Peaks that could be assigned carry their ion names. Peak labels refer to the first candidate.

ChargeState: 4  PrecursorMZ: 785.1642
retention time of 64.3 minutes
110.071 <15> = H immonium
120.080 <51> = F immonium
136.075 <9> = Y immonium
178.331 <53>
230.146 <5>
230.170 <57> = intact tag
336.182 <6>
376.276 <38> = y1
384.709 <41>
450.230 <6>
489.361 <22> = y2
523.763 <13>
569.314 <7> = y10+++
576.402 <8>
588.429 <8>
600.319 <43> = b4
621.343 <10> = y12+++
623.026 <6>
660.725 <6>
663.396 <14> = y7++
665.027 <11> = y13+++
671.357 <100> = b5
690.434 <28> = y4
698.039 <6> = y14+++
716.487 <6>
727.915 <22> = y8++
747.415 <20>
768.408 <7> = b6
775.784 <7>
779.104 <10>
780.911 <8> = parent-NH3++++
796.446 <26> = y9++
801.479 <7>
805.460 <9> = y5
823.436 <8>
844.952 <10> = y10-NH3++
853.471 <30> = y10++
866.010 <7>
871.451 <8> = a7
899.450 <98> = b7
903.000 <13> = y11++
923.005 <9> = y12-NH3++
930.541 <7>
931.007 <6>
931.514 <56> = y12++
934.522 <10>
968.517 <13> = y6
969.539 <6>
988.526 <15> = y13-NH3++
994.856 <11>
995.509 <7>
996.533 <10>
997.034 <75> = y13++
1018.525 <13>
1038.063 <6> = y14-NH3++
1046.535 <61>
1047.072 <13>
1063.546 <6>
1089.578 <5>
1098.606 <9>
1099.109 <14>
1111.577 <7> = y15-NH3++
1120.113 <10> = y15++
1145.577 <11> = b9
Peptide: [+229.1629]-PSADAPMFVMGVNHEK[+229.1629]YDNSLK[+229.1629], 99%
Modifications: a TMT 6/10/11-plex tag on the N-terminus, a TMT 6/10/11-plex tag on K16 and a TMT 6/10/11-plex tag on K22 | Calculated monoisotopic mass: 3136.6294 Da | Precursor mass error: -0.5 ppm | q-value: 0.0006 | Protein match: Glyceraldehyde-3-phosphate dehydrogenase (GAPDH, P04406) | Protein positions: 124-145

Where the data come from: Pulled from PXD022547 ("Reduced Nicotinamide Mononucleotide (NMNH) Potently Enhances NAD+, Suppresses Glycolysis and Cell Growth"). Species of origin: Homo sapiens. Digest: trypsin. Precursors were fragmented using HCD; instrument: Orbitrap Fusion Lumos.